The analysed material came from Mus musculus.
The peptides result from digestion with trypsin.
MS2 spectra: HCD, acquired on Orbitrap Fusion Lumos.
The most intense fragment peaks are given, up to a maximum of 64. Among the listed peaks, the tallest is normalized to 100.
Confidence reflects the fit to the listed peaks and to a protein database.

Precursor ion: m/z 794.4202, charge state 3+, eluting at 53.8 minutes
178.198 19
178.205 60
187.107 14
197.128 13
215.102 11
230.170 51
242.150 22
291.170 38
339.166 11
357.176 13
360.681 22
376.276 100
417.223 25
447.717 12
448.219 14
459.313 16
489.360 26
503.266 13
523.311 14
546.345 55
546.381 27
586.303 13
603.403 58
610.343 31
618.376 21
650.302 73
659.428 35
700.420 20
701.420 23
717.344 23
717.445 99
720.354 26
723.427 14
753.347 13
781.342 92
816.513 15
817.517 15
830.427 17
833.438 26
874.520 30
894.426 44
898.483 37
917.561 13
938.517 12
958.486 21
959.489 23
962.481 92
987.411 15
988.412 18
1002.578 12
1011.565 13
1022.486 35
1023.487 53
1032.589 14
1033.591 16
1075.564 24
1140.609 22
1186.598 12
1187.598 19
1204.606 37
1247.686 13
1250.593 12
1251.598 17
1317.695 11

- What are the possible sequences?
  [TMT6plex]-EGSM[Oxidation]MLQIDVDTVNGGLK[TMT6plex]
Reliability: 98%

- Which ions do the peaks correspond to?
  {"y1 +K[TMT6plex]": 376.28, "y2 +L": 489.36, "y3 +G": 546.38, "y4 +G": 603.40, "y5 +N": 717.45, "y6 +V": 816.51, "y7 +T": 917.56, "y8 +D": 1032.59, "b3 +[TMT6plex]-EGS": 503.27, "b4 +M[Oxidation]": 650.30, "b5 +M": 781.34, "b6 +L": 894.43, "b7 +Q": 1022.49, "b9 +ID": 1250.59, "y5-NH3": 700.42, "b4-CH4SO": 586.30, "b5-CH4SO": 717.34, "b6-CH4SO": 830.43, "b7-CH4SO": 958.49, "b9-CH4SO": 1186.60, "a5": 753.35, "internal QID": 357.18, "whole tag": 230.17, "y6 13C": 817.52, "b7-CH4SO 13C": 959.49, "y8 13C": 1033.59, "b9 13C": 1251.60}
Further peaks fit a co-eluting peptide: [TMT6plex]-TM[Oxidation]QNLEIELQSQLSM[Oxidation]K[TMT6plex] (3+), giving y2 523.31, y3 610.34, b4 720.35, y4 723.43, b5 833.44, y6 938.52, b6 962.48, b7 1075.56, b8 1204.61, b9 1317.70